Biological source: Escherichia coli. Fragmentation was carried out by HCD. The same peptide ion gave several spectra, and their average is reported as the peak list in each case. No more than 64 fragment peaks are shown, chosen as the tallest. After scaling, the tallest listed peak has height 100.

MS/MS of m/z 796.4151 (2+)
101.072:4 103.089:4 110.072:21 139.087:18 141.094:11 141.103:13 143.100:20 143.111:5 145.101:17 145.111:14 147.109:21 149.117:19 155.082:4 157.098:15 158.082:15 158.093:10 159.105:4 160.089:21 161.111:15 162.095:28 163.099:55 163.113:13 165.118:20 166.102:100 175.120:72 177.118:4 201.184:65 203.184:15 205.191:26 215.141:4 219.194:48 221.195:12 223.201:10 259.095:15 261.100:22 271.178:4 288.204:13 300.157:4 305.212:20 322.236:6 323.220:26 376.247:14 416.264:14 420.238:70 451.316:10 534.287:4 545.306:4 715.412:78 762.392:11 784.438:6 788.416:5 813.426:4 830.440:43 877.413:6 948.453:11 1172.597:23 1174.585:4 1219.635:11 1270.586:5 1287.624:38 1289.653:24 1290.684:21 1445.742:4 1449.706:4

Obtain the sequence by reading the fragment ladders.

With a charge of 2+, the precursor at m/z 796.4151 amounts to 1590.816 Da as a neutral molecule.

y series, C-terminal end first, starting from the mass of water plus a proton (19.018):
y1 175.120: +156.102 = R
y2 288.204: +113.084 = L/I
y3 416.264: +128.060 = Q
y4 545.306: +129.042 = E
y6 715.412: +170.106 = a gap, perhaps A + V, or G + L/I
y7 830.440: +115.028 = a gap consistent with D
y(n) 1172.597: +342.157 = a stretch of undetermined residues
MH+ exceeds the last y ion by 419.23, corresponding to a gap consistent with D, after taking off the terminal +304.21

Beginning at a proton (1.007), read the b ions from the N-terminus:
b1 420.238: +419.231 = a gap consistent with D, after taking off the terminal +304.21
b2 534.287: +114.049 = N
b4 762.392: +228.105 = a gap, perhaps D + L/I, or E + V, or M + P, or N + N
b(n) 948.453: +186.061 = a gap, perhaps W, or A + D, or E + G

Across the two ladders, b 948.453 to the complement of y 715.412: 71.03 = A
Across the two ladders, b 948.453 to the complement of y 545.306: 99.07 = V

These steps get as far as [gap 419.231]N[gap 228.105][gap 115.028]AVEQLR, leaving the gaps open. Mass does not tell L from I, so L stands for either.

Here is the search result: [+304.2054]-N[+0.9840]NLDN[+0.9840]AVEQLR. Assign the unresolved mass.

Gap 419.231 -> [+304.2054]-N[+0.9840] (419.232)
Gap 228.105 -> LD (228.111)
Gap 115.028 -> N[+0.9840] (115.027)
Its calculated mass is 1590.816 Da, and the precursor gives 1590.816.

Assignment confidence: 99%
Peak labels: y1 (175.120), y2 (288.204), y3 (416.264), y4 (545.306), y6 (715.412), y7 (830.440), y10 (1172.597), b1 (420.238), b2 (534.287), b4 (762.392), b6 (948.453), y1-NH3 (158.093), y2-NH3 (271.178), internal-AVE (300.157), immonium Q (101.072), intact tag (305.212)